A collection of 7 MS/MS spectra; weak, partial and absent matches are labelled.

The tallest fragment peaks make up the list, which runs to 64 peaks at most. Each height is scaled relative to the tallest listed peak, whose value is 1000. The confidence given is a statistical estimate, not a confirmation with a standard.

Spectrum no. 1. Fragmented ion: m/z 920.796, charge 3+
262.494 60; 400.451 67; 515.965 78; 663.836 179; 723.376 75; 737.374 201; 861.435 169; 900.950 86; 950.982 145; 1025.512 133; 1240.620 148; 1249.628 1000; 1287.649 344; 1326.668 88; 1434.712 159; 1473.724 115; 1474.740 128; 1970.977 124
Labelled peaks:
| m/z | ion |
|---|---|
| 1249.628 | b23++ |
| 1287.649 | y12 |
| 737.374 | b13++ |
| 663.836 | b12++ |
| 861.435 | y8 |
| 1434.712 | y13 |
| 1240.620 | b23-H2O++ |
| 1474.740 | b13 M+1 |
| 1473.724 | b13 |
| 1326.668 | b12 |
| 900.950 | b16++ |
Matches:
  FAQDLGHTITELFPTEVPITSAEPF - 60%
  something unlisted - 40%
Neutral mass: 2759.366 Da

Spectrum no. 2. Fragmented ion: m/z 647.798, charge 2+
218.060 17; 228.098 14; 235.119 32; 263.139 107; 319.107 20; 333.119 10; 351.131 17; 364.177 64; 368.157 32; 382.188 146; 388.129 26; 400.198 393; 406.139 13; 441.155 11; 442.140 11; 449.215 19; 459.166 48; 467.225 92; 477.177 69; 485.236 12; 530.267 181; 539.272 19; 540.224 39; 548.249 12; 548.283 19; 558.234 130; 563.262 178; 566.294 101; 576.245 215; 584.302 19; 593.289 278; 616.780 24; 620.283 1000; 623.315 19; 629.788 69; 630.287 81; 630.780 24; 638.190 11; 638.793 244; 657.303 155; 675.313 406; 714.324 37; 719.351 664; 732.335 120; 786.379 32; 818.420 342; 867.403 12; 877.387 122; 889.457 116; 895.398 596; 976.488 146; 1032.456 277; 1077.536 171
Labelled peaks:
| m/z | ion |
|---|---|
| 620.283 | y5 |
| 719.351 | y6 |
| 895.398 | b9 |
| 675.313 | b7 |
| 400.198 | y3 |
| 818.420 | y7 |
| 1032.456 | b10 |
| 638.793 | p-H2O++ |
| 576.245 | b6 |
| 530.267 | y10-H2O++ |
| 563.262 | y4 |
| 1077.536 | y10 |
| 657.303 | b7-H2O |
| 382.188 | y3-H2O |
| 976.488 | y9 |
| 558.234 | b6-H2O |
| 877.387 | b9-H2O |
| 732.335 | b8 |
| 889.457 | y8 |
| 263.139 | y2 |
| 477.177 | b5 |
| 459.166 | b5-H2O |
| 714.324 | b8-H2O |
| 235.119 | internal-HP |
| 388.129 | b4-H2O |
| 319.107 | b3 |
| 539.272 | y10++ |
| 218.060 | b2 |
| 406.139 | b4 |
| 867.403 | a9 |
| 548.249 | a6 |
Matches:
  GC(+57.02)TSAVVGYHPF - 99%
Calculated monoisotopic mass: 1293.5812 Da; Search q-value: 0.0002; Taxon: Staphylococcus aureus; Neutral mass: 1293.581 Da

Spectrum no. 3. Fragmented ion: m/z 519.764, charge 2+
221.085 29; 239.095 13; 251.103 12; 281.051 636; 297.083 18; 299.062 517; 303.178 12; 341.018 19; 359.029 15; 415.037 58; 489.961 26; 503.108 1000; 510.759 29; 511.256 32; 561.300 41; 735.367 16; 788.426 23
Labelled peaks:
| m/z | ion |
|---|---|
| 561.300 | y5 |
| 511.256 | p-NH3++ |
| 510.759 | p-H2O++ |
| 788.426 | y7 |
| 251.103 | b2 |
Matches:
  YSNLSQQAK - 55%
  something unlisted - 45%
Neutral mass: 1037.513 Da

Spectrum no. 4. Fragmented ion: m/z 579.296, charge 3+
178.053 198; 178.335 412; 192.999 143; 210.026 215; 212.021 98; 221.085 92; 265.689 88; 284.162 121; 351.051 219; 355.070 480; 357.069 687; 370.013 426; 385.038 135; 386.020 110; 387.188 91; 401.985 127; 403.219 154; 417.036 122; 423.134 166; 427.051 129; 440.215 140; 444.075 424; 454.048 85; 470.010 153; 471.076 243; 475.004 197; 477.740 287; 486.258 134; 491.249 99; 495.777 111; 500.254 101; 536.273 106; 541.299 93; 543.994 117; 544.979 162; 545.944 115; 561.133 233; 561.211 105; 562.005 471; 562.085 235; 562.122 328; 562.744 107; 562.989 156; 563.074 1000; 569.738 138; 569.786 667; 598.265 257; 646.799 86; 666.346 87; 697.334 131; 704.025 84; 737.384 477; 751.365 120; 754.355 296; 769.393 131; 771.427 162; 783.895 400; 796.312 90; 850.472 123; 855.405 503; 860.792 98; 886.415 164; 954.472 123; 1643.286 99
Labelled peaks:
| m/z | ion |
|---|---|
| 737.384 | y6 |
| 886.415 | b8 |
| 769.393 | y13++ |
| 850.472 | y7 |
| 500.254 | b9++ |
| 491.249 | b9-H2O++ |
| 666.346 | y5 |
Matches:
  TPTEKDDVIAENYLK - 75%
  something unlisted - 25%
Neutral mass: 1734.866 Da

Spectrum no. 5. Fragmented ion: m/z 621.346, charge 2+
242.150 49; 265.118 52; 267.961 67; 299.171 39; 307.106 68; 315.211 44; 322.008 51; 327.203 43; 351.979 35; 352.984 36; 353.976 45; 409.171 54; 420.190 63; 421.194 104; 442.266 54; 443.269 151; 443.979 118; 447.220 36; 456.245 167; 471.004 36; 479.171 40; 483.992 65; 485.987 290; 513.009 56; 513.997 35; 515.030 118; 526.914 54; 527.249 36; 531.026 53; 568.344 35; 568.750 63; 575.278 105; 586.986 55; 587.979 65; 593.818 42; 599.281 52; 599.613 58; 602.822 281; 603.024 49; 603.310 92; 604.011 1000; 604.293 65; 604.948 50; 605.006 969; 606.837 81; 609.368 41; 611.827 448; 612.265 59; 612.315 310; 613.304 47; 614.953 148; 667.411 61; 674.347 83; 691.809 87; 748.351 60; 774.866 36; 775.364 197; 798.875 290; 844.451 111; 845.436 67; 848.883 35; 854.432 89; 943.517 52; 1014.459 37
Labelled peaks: -
Matches: no peptide assigned
Neutral mass: 1240.677 Da

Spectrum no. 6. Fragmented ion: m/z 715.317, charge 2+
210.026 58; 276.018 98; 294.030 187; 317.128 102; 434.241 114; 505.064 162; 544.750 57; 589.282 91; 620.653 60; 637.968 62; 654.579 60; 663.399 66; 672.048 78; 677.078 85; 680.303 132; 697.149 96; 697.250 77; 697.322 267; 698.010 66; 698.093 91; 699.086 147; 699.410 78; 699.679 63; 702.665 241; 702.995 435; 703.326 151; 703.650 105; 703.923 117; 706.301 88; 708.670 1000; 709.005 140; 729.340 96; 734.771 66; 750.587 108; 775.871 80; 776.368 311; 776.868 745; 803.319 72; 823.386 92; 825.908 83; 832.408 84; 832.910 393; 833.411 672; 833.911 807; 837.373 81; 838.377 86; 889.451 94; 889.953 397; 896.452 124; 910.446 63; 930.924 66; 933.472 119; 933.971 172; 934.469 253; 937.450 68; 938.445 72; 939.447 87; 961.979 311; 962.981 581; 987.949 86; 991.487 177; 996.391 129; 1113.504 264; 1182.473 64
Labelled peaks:
| m/z | ion |
|---|---|
| 1113.504 | y9 |
| 996.391 | b9 |
| 896.452 | y7 |
| 434.241 | y3 |
| 317.128 | b3 |
| 1182.473 | b10 |
Matches:
  C(+57.02)GVGC(+57.02)SFEVWTK - 45%
  something unlisted - 55%
Neutral mass: 1428.619 Da

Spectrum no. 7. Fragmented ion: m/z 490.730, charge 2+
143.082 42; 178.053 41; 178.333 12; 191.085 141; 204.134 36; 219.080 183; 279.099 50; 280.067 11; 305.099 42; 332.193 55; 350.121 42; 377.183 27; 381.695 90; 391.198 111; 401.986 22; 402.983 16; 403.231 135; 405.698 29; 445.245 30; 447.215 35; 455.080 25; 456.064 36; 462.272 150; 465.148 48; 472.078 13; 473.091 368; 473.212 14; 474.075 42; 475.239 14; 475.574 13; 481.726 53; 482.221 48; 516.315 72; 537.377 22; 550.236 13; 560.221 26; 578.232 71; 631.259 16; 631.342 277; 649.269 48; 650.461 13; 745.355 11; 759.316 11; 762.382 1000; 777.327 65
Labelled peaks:
| m/z | ion |
|---|---|
| 762.382 | y7 |
| 631.342 | y6 |
| 219.080 | b2 |
| 191.085 | a2 |
| 403.231 | y4 |
| 381.695 | y7++ |
| 516.315 | y5 |
| 578.232 | b5 |
| 777.327 | b7 |
| 332.193 | y3 |
| 481.726 | p-H2O++ |
| 482.221 | p-NH3++ |
| 649.269 | b6 |
| 465.148 | b4 |
| 350.121 | b3 |
| 204.134 | y2 |
| 447.215 | y8++ |
| 560.221 | b5-H2O |
| 631.259 | b6-H2O |
| 550.236 | a5 |
| 759.316 | b7-H2O |
| 745.355 | y7-NH3 |
Matches:
  SMMDLAQGK - 99%
Calculated monoisotopic mass: 979.4467 Da; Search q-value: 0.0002; Taxon: Staphylococcus aureus; Neutral mass: 979.445 Da

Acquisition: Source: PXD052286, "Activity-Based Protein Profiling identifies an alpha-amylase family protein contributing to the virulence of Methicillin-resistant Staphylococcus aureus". The sample is from Staphylococcus aureus. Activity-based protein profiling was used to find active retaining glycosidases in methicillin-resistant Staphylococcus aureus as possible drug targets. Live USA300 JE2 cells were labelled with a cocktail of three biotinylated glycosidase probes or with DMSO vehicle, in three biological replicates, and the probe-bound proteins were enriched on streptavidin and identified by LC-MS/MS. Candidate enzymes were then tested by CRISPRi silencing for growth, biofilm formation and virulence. Digestion protease: trypsin. Instrument: LTQ Orbitrap (fragmentation by CID).